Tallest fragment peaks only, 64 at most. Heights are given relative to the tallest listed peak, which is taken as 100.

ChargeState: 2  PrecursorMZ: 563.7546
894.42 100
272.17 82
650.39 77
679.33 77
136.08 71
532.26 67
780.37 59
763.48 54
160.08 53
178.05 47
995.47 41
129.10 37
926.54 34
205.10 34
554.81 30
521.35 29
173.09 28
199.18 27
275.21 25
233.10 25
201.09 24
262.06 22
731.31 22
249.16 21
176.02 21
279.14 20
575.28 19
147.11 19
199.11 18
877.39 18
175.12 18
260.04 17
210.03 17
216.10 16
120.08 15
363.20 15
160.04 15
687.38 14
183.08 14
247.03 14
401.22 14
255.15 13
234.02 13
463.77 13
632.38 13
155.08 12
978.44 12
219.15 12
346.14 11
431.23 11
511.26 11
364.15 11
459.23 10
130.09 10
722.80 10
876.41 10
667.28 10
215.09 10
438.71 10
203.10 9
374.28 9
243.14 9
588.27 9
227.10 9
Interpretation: MTNTFMEPR (high)
Matched intensity: 37%; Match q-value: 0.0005; Stretches of unproven order: none
Peak annotations: F immonium 120.08 | y1 175.12 | a2 205.10 | b2-H2O 215.09 | b2 233.10 | y2-NH3 255.15 | y2 272.17 | y3 401.22 | y7-H2O++ 438.71 | y4 532.26 | y5 679.33 | y6 780.37 | y7-H2O 876.41 | y7-NH3 877.39 | y7 894.42 | y8-NH3 978.44 | y8 995.47
Probably co-isolated: EAYIEFVKK, 2+, precursor 563.81. Ions: y1 147.11 | b2 201.09 | y2 275.21 | b3 364.15 | y3 374.28 | y4 521.35 | y5 650.39 | y6 763.48 | y7 926.54

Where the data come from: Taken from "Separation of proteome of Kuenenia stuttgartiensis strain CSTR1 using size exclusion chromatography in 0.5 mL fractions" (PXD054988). organism=Candidatus Kuenenia stuttgartensis. Cell extract of the anammox bacterium Kuenenia stuttgartiensis strain CSTR1 was separated by size exclusion chromatography into 0.5 mL fractions. Each fraction and the crude extract were analysed by shotgun proteomics to map protein elution profiles. The peptides come from proteins digested with trypsin. Tandem mass spectra were obtained on Orbitrap Fusion by means of HCD fragmentation.